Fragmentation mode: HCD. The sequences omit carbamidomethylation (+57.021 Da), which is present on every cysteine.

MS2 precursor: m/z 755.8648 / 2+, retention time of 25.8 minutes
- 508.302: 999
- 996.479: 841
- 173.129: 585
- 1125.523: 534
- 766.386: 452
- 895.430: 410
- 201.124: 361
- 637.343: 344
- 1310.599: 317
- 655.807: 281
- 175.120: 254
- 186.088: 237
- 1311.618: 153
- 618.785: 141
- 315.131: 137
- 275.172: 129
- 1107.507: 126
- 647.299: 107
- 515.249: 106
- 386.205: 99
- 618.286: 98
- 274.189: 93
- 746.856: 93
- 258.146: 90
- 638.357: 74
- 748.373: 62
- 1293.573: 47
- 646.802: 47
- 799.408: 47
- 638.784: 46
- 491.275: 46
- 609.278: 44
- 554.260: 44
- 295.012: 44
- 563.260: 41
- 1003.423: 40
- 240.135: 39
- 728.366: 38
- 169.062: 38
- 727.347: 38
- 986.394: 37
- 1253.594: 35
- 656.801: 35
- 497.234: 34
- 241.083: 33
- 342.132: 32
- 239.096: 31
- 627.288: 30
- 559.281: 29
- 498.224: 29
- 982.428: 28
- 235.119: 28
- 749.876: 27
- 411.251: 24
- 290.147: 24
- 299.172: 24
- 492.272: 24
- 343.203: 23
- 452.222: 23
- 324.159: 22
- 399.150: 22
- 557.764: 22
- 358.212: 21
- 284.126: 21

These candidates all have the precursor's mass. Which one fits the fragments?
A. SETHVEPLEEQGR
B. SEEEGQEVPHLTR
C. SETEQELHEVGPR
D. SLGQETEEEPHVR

Answer: D, SLGQETEEEPHVR.

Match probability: 99%
Fragment assignments: a2 (173.129), y1 (175.120), internal-GQ (186.088), b2 (201.124), internal-PH (235.119), b3-H2O (240.135), b3 (258.146), y2 (274.189), internal-LGQ (299.172), internal-GQE (315.131), a4 (358.212), b4 (386.205), y3 (411.251), y4-NH3 (491.275), b5-H2O (497.234), b5-NH3 (498.224), y4 (508.302), b5 (515.249), y9-H2O²⁺ (554.260), y9²⁺ (563.260), y10-H2O²⁺ (618.286), y10-NH3²⁺ (618.785), y10²⁺ (627.288), y5 (637.343), y11-H2O²⁺ (646.802), y11-NH3²⁺ (647.299), y11²⁺ (655.807), parent-H2O²⁺ (746.856), y6-H2O (748.373), y6 (766.386), y7 (895.430), b9-NH3 (986.394), y8 (996.479), b9 (1003.423), y9-H2O (1107.507), y9 (1125.523), y10 (1253.594), y11-NH3 (1293.573), y11 (1310.599)